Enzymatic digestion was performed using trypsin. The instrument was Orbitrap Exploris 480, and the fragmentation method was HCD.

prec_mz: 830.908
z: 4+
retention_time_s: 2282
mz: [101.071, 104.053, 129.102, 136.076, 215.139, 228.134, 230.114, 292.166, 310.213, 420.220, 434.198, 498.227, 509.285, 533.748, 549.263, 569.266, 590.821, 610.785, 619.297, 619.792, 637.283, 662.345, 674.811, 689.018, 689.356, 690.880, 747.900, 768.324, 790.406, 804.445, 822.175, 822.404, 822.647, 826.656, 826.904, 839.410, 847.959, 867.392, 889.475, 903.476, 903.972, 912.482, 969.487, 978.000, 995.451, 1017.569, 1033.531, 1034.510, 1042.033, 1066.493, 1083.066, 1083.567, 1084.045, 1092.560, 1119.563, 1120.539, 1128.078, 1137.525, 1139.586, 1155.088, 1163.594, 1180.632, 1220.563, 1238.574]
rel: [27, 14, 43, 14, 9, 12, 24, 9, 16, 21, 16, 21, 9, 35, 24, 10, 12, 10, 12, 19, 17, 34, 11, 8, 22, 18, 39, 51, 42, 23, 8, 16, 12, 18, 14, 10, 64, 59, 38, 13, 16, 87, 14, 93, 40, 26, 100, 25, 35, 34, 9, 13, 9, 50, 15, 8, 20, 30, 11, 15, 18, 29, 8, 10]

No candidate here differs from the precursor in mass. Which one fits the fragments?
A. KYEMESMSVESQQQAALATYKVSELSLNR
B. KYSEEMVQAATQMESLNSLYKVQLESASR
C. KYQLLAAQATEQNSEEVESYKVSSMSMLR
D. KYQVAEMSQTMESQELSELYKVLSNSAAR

The answer is KYSEEMVQAATQMESLNSLYKVQLESASR, option B. Matched b and y ions stand at 3 for A, 32 for B, 3 for C and 2 for D.

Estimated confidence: confident
Labelled peaks: imm(Q) (101.071), imm(M) (104.053), imm(Y) (136.076), VQ internal (228.134), TQ internal (230.114), b2 (292.166), y4 (420.220), b7++ (434.198), b8++ (498.227), y9++ (509.285), b9++ (533.748), y5 (549.263), b10++ (569.266), y10++ (590.821), b11-H2O++ (610.785), b11++ (619.792), b5 (637.283), y6 (662.345), b12-H2O++ (674.811), y12++ (690.880), y13++ (747.900), b6 (768.324), y7 (790.406), y14++ (804.445), parent-NH3++++ (826.656), parent-NH3++++ M+1 (826.904), y15++ (847.959), b7 (867.392), y8 (889.475), y16-H2O++ (903.476), y16-NH3++ (903.972), y16++ (912.482), y17-NH3++ (969.487), y17++ (978.000), b8 (995.451), y9 (1017.569), y18++ (1042.033), b9 (1066.493), y19-NH3++ (1084.045), y19++ (1092.560), y20-NH3++ (1119.563), y20++ (1128.078), b10 (1137.525), y21++ (1163.594), y10 (1180.632), b11-H2O (1220.563), b11 (1238.574)